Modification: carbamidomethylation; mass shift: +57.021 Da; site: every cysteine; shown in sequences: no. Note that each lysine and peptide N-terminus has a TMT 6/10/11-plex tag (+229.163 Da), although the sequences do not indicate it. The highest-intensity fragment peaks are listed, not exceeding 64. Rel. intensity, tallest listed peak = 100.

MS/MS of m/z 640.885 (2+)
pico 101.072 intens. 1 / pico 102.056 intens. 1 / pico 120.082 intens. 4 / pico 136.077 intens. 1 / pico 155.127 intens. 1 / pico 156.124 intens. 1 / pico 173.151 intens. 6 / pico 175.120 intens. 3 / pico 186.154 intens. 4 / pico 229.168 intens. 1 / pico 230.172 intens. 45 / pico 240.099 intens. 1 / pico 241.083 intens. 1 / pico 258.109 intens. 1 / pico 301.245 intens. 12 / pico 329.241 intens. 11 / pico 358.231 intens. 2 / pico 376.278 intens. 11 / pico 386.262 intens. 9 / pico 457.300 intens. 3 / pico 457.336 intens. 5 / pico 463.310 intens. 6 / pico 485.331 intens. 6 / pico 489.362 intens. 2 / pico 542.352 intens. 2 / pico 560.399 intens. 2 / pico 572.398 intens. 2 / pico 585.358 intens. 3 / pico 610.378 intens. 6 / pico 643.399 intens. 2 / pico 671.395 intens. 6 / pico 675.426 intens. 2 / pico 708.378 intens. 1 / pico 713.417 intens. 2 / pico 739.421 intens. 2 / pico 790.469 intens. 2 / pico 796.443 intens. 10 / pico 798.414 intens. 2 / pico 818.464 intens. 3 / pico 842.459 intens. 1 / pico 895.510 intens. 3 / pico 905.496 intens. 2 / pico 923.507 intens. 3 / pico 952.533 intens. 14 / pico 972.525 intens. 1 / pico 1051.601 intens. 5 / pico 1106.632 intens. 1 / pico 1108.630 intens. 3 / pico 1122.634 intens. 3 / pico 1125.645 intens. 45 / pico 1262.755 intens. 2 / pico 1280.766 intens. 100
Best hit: VGVGEFSK (0.99)
Modified residues: only the fixed ones | Elemental formula: C53[13C]8H99N11[15N]2O16 | Intensity explained: 71% | Backbone bonds with an ion: 7 of 7 | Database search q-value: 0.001 | Precursor neutral mass: 1279.755 Da | Stretches of unproven order: none
Peak identities: 1280.766 [prec]; 230.172 [tag ion]; 952.533 [y7]; 301.245 [a1]; 376.278 [y1]; 329.241 [b1]; 796.443 [y5]; 386.262 [b2]; 610.378 [y3]; 671.395 [b5]; 463.310 [y2]; 485.331 [b3]; 457.336 [a3]; 120.082 [immonium F]; 818.464 [b6]; 895.510 [y6]; 542.352 [b4]; 643.399 [a5]; 739.421 [y4]; 905.496 [b7]; 790.469 [a6]; 102.056 [immonium E]

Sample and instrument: Organism: Cupriavidus necator H16. Sample details: strain: H16; material: cells. Digestion enzyme: trypsin. MS used: Q Exactive. The software merged each recognised isotope cluster into one peak at charge 1.